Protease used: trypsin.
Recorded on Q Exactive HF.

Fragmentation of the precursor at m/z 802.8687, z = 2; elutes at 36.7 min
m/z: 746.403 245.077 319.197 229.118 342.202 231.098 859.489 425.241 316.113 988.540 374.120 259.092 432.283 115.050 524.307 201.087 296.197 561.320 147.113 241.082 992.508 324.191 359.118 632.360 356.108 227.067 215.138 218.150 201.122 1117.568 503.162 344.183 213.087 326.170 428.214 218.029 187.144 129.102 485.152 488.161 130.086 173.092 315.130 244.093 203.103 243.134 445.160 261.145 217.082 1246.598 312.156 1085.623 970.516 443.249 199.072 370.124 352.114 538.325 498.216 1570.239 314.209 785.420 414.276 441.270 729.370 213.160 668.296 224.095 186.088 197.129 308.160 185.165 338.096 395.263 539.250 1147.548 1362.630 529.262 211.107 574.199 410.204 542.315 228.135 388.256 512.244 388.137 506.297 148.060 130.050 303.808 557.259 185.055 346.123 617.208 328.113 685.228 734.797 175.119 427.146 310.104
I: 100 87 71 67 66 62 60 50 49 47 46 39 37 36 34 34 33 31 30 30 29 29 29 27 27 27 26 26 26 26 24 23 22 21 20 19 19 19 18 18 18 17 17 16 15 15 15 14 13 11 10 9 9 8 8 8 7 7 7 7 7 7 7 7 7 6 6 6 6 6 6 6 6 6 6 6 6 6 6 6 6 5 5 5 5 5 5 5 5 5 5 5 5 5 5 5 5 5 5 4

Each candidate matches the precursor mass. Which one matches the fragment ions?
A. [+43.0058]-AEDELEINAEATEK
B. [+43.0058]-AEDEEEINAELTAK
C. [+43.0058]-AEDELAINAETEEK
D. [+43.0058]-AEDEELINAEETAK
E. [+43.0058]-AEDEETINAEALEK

B fits best. Count the b and y ions that match: 7 for A, 16 for B, 7 for C, 11 for D and 9 for E.

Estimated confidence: 0.85
Peak labels: 746.403 [y7], 319.197 [y3], 859.489 [y8], 988.540 [y9], 374.120 [int. EDE], 432.283 [y4], 115.050 [b1], 561.320 [y5], 147.113 [y1], 359.118 [b3], 632.360 [y6], 356.108 [int. EDE-H2O], 218.150 [y2], 201.122 [y2-NH3], 1117.568 [y10], 503.162 [int. EDEE], 344.183 [int. ELT], 326.170 [int. ELT-H2O], 428.214 [int. EINA], 129.102 [y1-H2O], 488.161 [b4], 130.086 [y1-NH3], 315.130 [int. NAE], 244.093 [b2], 1246.598 [y11], 970.516 [y9-H2O], 370.124 [int. EEE-H2O], 414.276 [y4-H2O], 729.370 [y7-NH3], 388.137 [int. EEE], 617.208 [b5]